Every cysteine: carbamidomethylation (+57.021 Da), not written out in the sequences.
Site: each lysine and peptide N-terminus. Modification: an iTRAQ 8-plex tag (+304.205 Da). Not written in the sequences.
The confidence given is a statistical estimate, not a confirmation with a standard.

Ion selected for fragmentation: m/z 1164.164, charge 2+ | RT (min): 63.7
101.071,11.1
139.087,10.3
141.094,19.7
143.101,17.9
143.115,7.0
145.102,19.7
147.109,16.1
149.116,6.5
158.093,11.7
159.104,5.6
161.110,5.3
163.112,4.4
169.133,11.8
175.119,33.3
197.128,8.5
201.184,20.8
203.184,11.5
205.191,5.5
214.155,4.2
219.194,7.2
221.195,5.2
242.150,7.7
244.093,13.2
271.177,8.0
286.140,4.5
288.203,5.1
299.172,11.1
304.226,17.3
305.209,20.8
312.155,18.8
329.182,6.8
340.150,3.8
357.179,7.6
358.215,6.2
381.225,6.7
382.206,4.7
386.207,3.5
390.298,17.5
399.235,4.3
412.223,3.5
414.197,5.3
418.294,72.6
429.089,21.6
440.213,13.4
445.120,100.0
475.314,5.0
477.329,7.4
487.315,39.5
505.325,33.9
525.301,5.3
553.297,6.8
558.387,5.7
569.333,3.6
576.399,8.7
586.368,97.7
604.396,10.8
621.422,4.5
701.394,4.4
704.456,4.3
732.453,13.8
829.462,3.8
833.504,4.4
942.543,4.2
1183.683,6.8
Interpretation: ISVQTPVDQLLQDGLQLR
Match confidence: 99%
Also possible: none
Backbone bonds with an ion: 12 of 17; Observed mass: 2326.313 Da; Order not fixed by the main ion series: P6-D8, Q9-L10, G14-Q16
Ion assignments:
m/z 101.071: imm. Q
m/z 158.093: y1-NH3+
m/z 169.133: int PV-CO
m/z 175.119: y1+
m/z 197.128: int PV
m/z 214.155: int QL-CO
m/z 242.150: int QL
m/z 244.093: int DQ
m/z 271.177: y2-NH3+
m/z 286.140: int DGL
m/z 288.203: y2+
m/z 299.172: int GLQ
m/z 305.209: whole tag
m/z 312.155: int PVD
m/z 329.182: int VQT
m/z 357.179: int DQL
m/z 390.298: a1+
m/z 399.235: y3-NH3+
m/z 414.197: int LQDG
m/z 418.294: b1+
m/z 440.213: int PVDQ
m/z 477.329: a2+
m/z 487.315: b2-H2O+
m/z 505.325: b2+
m/z 553.297: int PVDQL
m/z 569.333: y5-NH3+
m/z 576.399: a3+
m/z 586.368: y5+
m/z 604.396: b3+
m/z 701.394: y6+
m/z 704.456: a4+
m/z 732.453: b4+
m/z 829.462: y7+
m/z 833.504: b5+
m/z 942.543: y8+
m/z 1183.683: y10+

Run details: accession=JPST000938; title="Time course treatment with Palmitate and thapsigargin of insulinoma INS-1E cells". organism=Rattus rattus. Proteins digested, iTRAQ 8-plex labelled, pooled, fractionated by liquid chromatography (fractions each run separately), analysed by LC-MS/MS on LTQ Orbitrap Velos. Sample conditions: material: INS-1E insulinoma cells; strain: INS-1E. Protease: trypsin. MS2 spectra: HCD, acquired on LTQ Orbitrap Velos.